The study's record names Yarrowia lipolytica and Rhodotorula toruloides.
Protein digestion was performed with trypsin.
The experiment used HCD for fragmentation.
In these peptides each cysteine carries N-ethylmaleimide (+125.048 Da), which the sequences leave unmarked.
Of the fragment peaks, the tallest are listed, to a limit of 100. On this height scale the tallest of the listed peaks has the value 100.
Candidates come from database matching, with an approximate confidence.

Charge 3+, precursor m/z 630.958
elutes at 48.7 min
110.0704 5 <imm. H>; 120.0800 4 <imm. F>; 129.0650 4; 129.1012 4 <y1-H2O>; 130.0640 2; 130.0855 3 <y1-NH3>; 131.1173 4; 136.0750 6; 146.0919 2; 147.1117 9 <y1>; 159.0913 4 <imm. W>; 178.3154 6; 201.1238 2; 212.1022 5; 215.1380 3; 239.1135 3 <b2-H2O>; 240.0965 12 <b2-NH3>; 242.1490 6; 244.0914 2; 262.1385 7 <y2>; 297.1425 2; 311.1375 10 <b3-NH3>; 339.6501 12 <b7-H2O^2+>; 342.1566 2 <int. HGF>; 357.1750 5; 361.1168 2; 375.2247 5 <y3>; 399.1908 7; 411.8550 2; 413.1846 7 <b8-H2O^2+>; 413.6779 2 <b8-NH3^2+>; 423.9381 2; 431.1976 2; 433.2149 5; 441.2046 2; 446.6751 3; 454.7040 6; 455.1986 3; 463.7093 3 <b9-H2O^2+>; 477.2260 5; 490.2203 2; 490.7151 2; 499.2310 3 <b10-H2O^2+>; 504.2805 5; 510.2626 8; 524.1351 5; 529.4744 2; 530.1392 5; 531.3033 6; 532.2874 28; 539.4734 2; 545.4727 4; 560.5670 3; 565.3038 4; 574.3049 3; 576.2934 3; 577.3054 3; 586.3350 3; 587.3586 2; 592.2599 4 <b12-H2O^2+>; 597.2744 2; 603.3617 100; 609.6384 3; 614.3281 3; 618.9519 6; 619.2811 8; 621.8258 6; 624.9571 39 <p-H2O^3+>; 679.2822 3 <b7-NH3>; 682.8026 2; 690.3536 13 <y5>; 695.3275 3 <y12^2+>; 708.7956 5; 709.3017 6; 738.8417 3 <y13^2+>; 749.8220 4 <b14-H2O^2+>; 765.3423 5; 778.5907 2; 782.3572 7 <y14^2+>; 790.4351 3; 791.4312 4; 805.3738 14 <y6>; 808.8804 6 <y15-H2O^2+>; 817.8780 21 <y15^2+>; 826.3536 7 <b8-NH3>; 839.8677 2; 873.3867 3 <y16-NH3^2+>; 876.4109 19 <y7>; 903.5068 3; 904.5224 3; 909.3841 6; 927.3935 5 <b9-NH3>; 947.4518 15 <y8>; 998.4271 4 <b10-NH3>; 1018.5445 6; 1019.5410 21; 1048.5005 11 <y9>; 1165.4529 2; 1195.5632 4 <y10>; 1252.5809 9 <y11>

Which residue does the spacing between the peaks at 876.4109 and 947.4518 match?
Measured gap 71.0409 versus residue mass 71.0371: a match to alanine (A).

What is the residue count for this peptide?
Residues: 17.

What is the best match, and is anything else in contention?
QQASSHGFTAADWELDK, high

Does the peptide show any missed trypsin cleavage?
It has none.

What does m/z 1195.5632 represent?
That peak, m/z 1195.5632, is y10: the last 10 residues (FTAADWELDK), charge 1+.